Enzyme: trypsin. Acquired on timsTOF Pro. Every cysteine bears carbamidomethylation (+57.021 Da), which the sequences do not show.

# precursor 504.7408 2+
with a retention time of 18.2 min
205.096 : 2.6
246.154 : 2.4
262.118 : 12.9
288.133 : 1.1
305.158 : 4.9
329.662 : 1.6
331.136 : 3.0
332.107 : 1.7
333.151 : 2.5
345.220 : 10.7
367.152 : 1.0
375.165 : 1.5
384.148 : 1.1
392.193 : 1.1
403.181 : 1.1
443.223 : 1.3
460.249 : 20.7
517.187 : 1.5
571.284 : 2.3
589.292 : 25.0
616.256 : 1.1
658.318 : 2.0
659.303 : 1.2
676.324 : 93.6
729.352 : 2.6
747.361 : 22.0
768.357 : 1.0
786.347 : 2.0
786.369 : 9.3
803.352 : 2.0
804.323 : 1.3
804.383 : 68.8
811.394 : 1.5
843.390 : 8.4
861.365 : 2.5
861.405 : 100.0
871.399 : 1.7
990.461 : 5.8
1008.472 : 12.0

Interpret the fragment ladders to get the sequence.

Precursor m/z = 504.7408, charge = 2+, neutral mass = 1007.467 Da.

y ladder from the C-terminus, baseline water + proton = 19.018:
y2 246.154: +227.136 = maybe A + R, or L/I + N, or Q + V; order not shown
y3 345.220: +99.066 = V
y4 460.249: +115.029 = D
y5 589.292: +129.043 = E
y6 676.324: +87.032 = S
y7 747.361: +71.037 = A
y8 804.383: +57.022 = G
y9 861.405: +57.022 = G
Beyond the last y ion, up to the whole peptide (MH+): 147.07 = F

b ladder (N-terminus first), start = proton (1.007):
b2 205.096: +204.089 = maybe F + G; order not shown
b3 262.118: +57.022 = G
b4 333.151: +71.033 = A

Combined: FGGASEDV{227.136}. These steps give only the mass of each gap.

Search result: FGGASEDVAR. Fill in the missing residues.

- AR: calculated 227.138, observed 227.136
The peptide's calculated mass is 1007.467 Da.

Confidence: confident
Identified fragments: 205.096 -> b2 | 246.154 -> y2 | 262.118 -> b3 | 305.158 -> a4 | 329.662 -> y6-H2O 2+ | 332.107 -> int. SED | 333.151 -> b4 | 345.220 -> y3 | 443.223 -> y4-NH3 | 460.249 -> y4 | 571.284 -> y5-H2O | 589.292 -> y5 | 658.318 -> y6-H2O | 659.303 -> y6-NH3 | 676.324 -> y6 | 729.352 -> y7-H2O | 747.361 -> y7 | 786.369 -> y8-H2O | 804.383 -> y8 | 843.390 -> y9-H2O | 861.405 -> y9 | 1008.472 -> p